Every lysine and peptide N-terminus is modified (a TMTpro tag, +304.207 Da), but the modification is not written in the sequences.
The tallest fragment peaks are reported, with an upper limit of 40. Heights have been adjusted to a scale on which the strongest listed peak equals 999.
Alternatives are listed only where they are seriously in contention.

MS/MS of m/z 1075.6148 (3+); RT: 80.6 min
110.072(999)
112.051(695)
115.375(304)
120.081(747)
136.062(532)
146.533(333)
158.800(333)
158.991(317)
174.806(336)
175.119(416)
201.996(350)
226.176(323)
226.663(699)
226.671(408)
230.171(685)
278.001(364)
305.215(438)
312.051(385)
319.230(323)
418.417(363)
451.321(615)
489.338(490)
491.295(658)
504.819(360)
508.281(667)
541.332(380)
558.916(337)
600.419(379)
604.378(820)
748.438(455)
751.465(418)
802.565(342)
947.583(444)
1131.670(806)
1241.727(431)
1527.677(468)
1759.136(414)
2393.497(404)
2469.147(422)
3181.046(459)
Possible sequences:
1. WLPAGDALLQM[Oxidation]ITIHLPSPVTAQK, 0.90
Calculated mass: 3223.8288 Da
Error: -1.9 ppm
Explained intensity: 29%
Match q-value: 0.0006
From protein: Elongation factor 2 (EEF2, P13639)
Residues: 343-366
Protein's organism: Homo sapiens
Order not fixed by the main ion series: P3-L9, Q10-L16, P17-S18, P19-V20, T21-Q23
What each peak is: H immonium (110.072), cleaved tag (305.215), y(1) (451.321), b(1) (491.295), b(2) (604.378), y(4) (751.465), y(6) (947.583), y(8) (1131.670), b(9) (1241.727)

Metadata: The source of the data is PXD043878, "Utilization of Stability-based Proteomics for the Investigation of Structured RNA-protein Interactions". The sample was sourced from Homo sapiens. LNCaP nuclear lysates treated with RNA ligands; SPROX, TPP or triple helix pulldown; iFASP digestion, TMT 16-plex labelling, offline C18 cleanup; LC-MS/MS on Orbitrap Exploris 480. Proteolytic enzyme: trypsin. Fragment spectra were generated by HCD and measured on Orbitrap Exploris 480.